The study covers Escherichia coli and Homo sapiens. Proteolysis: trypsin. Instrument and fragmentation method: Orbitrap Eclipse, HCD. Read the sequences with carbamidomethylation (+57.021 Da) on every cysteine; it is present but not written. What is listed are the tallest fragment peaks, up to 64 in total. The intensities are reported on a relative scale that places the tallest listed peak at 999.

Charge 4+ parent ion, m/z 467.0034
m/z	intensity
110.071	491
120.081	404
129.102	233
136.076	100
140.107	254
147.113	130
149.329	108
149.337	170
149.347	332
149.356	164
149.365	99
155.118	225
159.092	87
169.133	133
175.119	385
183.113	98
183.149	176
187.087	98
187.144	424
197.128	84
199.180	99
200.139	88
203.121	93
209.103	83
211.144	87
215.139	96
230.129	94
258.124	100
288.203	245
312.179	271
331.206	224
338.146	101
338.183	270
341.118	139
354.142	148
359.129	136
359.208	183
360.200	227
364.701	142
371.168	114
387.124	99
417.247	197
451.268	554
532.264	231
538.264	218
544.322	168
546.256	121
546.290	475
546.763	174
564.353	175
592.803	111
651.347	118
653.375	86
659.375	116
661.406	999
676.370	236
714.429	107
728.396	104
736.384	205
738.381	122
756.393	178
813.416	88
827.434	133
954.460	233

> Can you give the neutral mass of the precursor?
Computed: 1863.984 Da. Method: (m/z − 1.00728) × 4.

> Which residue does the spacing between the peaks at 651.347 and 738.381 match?
Peak-to-peak difference 87.034; matches serine (S), residue mass 87.032.

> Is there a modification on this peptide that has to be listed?
Yes, list propionylation on K4.

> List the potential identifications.
SEHK[Propionyl]LSTDHIPILYR
Confidence: good, 90%

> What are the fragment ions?
175.119 = y1 +R, 338.183 = y2 +Y, 451.268 = y3 +L, 564.353 = y4 +I, 661.406 = y5 +P, 331.206 = y5(2+), 354.142 = b3 +SEH, 538.264 = b4 +K[Propionyl], 651.347 = b5 +L, 738.381 = b6 +S, 954.460 = b8 +TD, 546.256 = b9(2+) +H, 110.071 = H immonium, 136.076 = Y immonium

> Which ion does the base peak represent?
m/z 661.406 is identified as y5, representing the last 5 residues (PILYR), charge 1+.

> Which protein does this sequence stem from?
Glutamine--fructose-6-phosphate aminotransferase [isomerizing] 1 (GFPT1, Q06210, Homo sapiens), residues 213 to 227.

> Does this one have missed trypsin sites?
Count: 0.

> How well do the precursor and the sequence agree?
The m/z should be 467.0034 in theory, so the error is +0.1 ppm.